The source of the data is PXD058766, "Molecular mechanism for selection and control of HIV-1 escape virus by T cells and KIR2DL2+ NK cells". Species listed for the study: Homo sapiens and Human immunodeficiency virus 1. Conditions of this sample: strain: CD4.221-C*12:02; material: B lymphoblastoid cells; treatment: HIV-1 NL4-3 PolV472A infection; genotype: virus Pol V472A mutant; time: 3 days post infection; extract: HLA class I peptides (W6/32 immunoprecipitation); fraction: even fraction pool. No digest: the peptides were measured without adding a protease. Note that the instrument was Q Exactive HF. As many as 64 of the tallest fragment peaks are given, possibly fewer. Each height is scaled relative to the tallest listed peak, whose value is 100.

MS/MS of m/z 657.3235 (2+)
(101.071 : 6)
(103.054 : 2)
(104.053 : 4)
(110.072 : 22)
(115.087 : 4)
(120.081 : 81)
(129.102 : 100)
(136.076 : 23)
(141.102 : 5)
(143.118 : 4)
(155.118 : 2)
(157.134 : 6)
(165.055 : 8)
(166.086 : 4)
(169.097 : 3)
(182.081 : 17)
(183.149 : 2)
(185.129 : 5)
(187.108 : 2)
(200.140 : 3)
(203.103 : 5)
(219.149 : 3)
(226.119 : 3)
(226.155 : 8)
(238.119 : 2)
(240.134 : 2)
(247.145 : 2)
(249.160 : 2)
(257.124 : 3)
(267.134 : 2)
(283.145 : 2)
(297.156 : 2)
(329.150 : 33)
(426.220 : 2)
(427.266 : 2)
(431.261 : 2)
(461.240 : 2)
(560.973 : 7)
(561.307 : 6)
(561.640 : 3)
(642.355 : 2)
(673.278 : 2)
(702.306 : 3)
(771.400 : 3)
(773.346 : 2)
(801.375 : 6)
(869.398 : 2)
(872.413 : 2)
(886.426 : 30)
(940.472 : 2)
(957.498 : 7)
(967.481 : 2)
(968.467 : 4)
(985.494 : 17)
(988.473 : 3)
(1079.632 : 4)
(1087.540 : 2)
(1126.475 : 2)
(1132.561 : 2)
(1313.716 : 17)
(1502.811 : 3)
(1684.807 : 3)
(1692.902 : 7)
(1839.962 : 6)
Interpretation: IAKNSQEDVFY
Match probability: 0.99
Monoisotopic mass: 1312.6299 Da
Precursor mass error: +1.9 ppm
Intensity explained: 47%
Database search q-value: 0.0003
Order not fixed by the main ion series: I1-A2, K3-N4, S5-Q6
Peak identities: Imm-Q = 101.071; Imm-F = 120.081; Imm-Y = 136.076; a(2)+ = 157.134; y(1)+ = 182.081; b(2)+ = 185.129; int. AK = 200.140; int. VF-CO = 219.149; int. VF = 247.145; y(2)+ = 329.150; b(4)+ = 427.266; b(6)+ = 642.355; b(7)+ = 771.400; b(8)-NH3+ = 869.398; b(8)+ = 886.426; a(9)+ = 957.498; b(9)-H2O+ = 967.481; b(9)-NH3+ = 968.467; b(9)+ = 985.494; b(10)+ = 1132.561